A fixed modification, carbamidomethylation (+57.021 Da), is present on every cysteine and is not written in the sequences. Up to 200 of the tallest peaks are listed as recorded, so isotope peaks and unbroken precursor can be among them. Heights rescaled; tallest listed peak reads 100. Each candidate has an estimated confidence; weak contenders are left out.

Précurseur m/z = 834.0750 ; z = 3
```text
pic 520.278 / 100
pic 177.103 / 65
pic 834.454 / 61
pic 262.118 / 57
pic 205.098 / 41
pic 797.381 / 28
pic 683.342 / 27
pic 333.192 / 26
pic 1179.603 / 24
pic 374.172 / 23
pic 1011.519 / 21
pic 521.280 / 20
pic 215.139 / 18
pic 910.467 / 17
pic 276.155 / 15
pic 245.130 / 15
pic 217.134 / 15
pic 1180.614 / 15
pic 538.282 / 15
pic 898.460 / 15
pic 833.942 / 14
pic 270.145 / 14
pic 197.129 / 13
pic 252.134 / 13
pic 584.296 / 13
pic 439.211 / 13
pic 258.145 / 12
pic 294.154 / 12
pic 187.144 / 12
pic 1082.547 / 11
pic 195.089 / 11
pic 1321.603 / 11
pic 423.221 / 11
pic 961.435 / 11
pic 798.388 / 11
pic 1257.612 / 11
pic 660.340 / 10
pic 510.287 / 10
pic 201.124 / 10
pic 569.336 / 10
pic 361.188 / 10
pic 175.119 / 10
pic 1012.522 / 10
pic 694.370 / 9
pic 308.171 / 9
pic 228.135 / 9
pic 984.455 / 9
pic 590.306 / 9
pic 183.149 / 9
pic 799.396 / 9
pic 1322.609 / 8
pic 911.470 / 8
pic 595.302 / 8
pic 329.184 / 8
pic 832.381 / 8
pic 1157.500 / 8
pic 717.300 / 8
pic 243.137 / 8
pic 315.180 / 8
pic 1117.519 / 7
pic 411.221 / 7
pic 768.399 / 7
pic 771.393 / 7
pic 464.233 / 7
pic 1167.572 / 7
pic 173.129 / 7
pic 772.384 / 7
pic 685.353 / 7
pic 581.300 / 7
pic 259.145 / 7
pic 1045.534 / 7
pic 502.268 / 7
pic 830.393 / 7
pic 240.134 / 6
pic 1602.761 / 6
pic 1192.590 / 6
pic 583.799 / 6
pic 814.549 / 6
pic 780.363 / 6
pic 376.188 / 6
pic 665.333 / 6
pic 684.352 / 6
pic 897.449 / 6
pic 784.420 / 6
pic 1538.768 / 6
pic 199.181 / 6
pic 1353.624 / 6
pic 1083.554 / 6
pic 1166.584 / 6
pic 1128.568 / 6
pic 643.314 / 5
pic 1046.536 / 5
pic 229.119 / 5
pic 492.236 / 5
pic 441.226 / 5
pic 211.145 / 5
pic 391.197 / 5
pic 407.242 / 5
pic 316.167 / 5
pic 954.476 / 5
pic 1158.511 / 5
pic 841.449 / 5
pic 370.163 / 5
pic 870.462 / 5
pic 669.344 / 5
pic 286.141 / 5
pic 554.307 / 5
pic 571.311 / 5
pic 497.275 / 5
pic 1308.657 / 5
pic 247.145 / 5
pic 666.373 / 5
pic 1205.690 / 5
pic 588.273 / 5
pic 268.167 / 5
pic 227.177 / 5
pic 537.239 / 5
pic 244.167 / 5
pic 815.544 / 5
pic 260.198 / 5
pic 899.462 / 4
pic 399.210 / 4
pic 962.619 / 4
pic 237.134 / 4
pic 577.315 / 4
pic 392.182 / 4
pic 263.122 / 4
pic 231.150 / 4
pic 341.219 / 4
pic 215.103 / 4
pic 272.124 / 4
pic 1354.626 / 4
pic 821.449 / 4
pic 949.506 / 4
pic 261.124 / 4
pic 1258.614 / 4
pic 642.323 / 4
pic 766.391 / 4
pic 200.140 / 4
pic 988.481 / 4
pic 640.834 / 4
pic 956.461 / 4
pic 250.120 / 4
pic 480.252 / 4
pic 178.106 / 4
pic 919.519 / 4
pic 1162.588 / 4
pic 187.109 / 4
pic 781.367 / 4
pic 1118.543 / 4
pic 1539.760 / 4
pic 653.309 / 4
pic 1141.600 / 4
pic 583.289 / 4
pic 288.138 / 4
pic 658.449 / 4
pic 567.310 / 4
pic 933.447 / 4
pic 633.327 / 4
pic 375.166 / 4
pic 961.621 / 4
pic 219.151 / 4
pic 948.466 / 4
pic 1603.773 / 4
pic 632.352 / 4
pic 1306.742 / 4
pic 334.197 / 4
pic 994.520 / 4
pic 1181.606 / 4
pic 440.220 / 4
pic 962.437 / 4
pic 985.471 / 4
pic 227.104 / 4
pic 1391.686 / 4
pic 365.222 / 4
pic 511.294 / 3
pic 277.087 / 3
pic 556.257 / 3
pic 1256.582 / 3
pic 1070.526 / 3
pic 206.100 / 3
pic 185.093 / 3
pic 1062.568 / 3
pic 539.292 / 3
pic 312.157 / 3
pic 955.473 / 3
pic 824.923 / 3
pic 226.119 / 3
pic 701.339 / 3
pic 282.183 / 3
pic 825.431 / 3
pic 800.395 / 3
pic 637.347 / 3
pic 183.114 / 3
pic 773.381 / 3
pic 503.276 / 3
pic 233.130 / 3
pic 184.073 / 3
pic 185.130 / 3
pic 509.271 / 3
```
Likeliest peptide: GFGVMLGHVFM[Oxidation]EPATINYPFEK
Probability correct: 0.99
Calculated mass: 2499.1967 Da
Bonds covered: 17 of 21
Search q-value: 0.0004
Species: Caenorhabditis elegans
Peak assignments:
177.103 a2
178.106 a2 iso1
187.144 internal TI-CO
195.089 internal GH
197.129 internal TI-H2O
200.140 internal IN-CO
205.098 b2
206.100 b2 iso1
215.139 internal TI
219.151 internal VF-CO
227.104 internal EP
228.135 internal IN
233.130 internal YP-CO
237.134 internal HV
245.130 internal ML
247.145 internal VF
252.134 internal PAT-H2O
258.145 y2-H2O
261.124 internal YP
262.118 b3
263.122 b3 iso1
270.145 internal PAT
276.155 y2
277.087 internal M[Oxidation]E
288.138 internal GVM
294.154 internal GHV
308.171 internal LGH
329.184 internal TIN
333.192 a4
334.197 a4 iso1
361.188 b4
374.172 internal PFE
375.166 internal NYP
391.197 b8-H2O++
407.242 internal LGHV
423.221 y3
439.211 internal MLGH
441.226 internal GHVF
464.233 a5
492.236 b5
497.275 internal PATIN
502.268 y4-H2O
503.276 y4-H2O iso1
520.278 y4
521.280 y4 iso1
581.300 y10-H2O++
590.306 y10++
660.340 internal PATINY
665.333 y5-H2O
683.342 y5
684.352 y5 iso1
780.363 y6-NH3
781.367 y6-NH3 iso1
797.381 y6
798.388 y6 iso1
799.396 y6 iso2
800.395 y6 iso3
870.462 a9
898.460 b9
899.462 b9 iso1
910.467 y7
911.470 y7 iso1
948.466 y16++
1011.519 y8
1012.522 y8 iso1
1045.534 b10
1046.536 b10 iso1
1070.526 y18++
1082.547 y9
1083.554 y9 iso1
1128.568 b11-CH4SO
1162.588 y10-NH3
1179.603 y10
1180.614 y10 iso1
1257.612 b12-CH4SO
1258.614 b12-CH4SO iso1
1308.657 y11
1321.603 b12
1322.609 b12 iso1
1391.686 y12-CH4SO
1602.761 y13
1603.773 y13 iso1

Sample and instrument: The study covers Caenorhabditis elegans and Homo sapiens. Proteins were subjected to digestion with trypsin. Run on Q Exactive HF, fragmented with HCD.